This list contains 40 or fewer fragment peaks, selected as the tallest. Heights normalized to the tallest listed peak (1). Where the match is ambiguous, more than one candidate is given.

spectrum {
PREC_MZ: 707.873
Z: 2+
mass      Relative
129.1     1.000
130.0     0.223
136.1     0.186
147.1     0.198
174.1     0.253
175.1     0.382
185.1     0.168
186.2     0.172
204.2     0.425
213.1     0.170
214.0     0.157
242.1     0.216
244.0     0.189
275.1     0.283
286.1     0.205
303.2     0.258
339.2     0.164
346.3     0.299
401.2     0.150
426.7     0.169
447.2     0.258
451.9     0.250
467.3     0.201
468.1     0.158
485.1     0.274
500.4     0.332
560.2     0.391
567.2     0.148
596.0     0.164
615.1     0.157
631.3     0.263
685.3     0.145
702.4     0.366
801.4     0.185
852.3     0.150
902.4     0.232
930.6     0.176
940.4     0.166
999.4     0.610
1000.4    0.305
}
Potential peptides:
#1 (-17.03)-QMKNEVAALTAAGK (prob. 0.99)
Modified residues: ammonia loss on the N-terminus
Chemical formula: C60H103N17O20S
Calculated mass: 1413.7286 Da
Cleavages seen: 10 of 13
From protein: ATP synthase F(1) complex subunit gamma, mitochondrial (Atp5f1c, Q91VR2)
Protein positions: 113-126
Taxon: Mus musculus
Neutral mass: 1413.731 Da
Order taken from the database: Q1-N4
Peaks accounted for: y1-H2O 129.1, y1 147.1, y2-H2O 186.2, y2 204.2, y3 275.1, y4 346.3, y9++ 401.2, y5 447.2, b4-H2O 467.3, b4 485.1, y6 560.2, y7 631.3, a6 685.3, y8 702.4, y9 801.4, y10 930.6

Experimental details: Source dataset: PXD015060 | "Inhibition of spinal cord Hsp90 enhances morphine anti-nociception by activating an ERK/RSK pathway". Source organism: Mus musculus. Recorded for this sample: material: spinal cord lysate; extract: SDS-PAGE gel slice, in-gel trypsin digest. The spectra were recorded on Orbitrap Fusion Lumos. Fragment tolerance: 0.5 m/z.